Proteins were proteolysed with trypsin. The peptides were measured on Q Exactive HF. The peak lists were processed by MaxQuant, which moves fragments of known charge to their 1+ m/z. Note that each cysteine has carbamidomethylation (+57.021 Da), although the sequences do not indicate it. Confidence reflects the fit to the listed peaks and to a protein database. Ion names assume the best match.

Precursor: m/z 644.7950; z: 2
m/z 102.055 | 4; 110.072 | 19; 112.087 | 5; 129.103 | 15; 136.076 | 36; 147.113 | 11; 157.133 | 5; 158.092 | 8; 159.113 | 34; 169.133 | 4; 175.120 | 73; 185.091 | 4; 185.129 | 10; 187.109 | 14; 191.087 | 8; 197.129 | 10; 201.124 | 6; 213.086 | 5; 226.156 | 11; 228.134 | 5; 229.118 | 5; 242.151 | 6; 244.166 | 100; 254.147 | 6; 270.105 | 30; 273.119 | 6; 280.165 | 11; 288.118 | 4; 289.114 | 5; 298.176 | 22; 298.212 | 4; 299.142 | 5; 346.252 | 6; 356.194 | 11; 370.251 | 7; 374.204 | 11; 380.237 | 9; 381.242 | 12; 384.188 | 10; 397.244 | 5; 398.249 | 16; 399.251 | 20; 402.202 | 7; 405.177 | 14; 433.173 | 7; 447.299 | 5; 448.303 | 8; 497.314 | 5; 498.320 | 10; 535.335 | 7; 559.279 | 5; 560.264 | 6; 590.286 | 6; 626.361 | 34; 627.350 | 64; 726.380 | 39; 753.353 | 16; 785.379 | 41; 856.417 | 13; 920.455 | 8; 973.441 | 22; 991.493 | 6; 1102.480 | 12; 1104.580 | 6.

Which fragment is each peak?
102.055 [immonium E], 112.087 [immonium R-NH3], 136.076 [immonium Y], 158.092 [y1-NH3+], 159.113 [a2+], 175.120 [y1+], 187.109 [b2+], 288.118 [int. ETG], 590.286 [y5+], 753.353 [y6+], 973.441 [y8+], 1102.480 [y9+]

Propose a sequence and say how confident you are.
SVEGYYQETGR
Estimated probability: 99%
Other contenders: none found

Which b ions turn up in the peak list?
b2.